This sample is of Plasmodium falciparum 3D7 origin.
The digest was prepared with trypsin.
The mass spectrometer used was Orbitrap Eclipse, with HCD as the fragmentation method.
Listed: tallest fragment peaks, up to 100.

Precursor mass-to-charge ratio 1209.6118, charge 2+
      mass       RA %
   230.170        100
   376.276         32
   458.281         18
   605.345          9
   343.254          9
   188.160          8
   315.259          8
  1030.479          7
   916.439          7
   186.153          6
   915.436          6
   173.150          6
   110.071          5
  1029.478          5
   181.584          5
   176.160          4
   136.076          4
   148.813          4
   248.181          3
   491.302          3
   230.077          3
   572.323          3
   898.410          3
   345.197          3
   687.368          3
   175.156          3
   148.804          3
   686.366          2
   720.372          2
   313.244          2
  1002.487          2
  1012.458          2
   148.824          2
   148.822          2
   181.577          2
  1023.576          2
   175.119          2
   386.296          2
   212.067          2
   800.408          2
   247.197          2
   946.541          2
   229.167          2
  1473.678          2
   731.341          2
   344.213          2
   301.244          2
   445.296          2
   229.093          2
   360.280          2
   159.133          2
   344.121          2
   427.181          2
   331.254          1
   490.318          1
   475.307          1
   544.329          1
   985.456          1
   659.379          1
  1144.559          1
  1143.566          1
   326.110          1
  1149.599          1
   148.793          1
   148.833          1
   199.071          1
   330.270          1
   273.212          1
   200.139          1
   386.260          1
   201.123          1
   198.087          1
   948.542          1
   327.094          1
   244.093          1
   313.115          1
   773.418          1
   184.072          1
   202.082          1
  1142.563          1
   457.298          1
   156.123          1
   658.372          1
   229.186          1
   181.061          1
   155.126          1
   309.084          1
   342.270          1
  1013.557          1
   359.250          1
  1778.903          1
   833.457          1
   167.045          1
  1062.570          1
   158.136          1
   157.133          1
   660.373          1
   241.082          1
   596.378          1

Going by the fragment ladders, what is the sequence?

The precursor sits at m/z 1209.6118 with charge 2+, so the neutral mass is 2417.209 Da.

From a start of water plus a proton (19.018), the y ions read from the C-terminal end:
y1 376.276: +357.258 = K(+229.16)
y2 491.302: +115.026 = D
y3 605.345: +114.043 = N
y4 720.372: +115.027 = D
y5 833.457: +113.085 = L/I
y6 946.541: +113.084 = L/I
Subtract the last y ion from the whole peptide (MH+): 1471.68 = an open gap

b ions: N-terminus first, starting mass one proton (1.007):
b1 343.254: +342.247 = L/I with the terminal +229.16
b2 458.281: +115.027 = D
b3 572.323: +114.042 = N
b4 686.366: +114.043 = N
b5 800.408: +114.042 = N
b6 915.436: +115.028 = D
b7 1029.478: +114.042 = N
b8 1142.563: +113.085 = L/I

Joining the ladders at b 1142.563 and y 946.541: 330.12 = an open gap

Reading, N- to C-terminus: [TMT6plex]-LDNNNDNL[330.12 Da]LLDNDK[TMT6plex] (unresolved stretches are given as masses). L is written for L/I.

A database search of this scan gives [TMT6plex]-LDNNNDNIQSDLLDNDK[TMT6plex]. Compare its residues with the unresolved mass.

Gap 330.12 -> QSD (330.118)
Its calculated mass is 2417.208 Da, and the precursor gives 2417.209.

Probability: 99%
Peak annotations: 230.170 = cleaved tag; 315.259 = a1; 343.254 = b1; 344.121 = int DNN; 359.250 = y1-NH3; 376.276 = y1; 458.281 = b2; 491.302 = y2; 544.329 = a3; 572.323 = b3; 605.345 = y3; 658.372 = a4; 686.366 = b4; 720.372 = y4; 800.408 = b5; 833.457 = y5; 898.410 = b6-NH3; 915.436 = b6; 916.439 = b6 isotope; 946.541 = y6; 1012.458 = b7-NH3; 1029.478 = b7; 1142.563 = b8; 1143.566 = b8 isotope; 1144.559 = b8 2nd isotope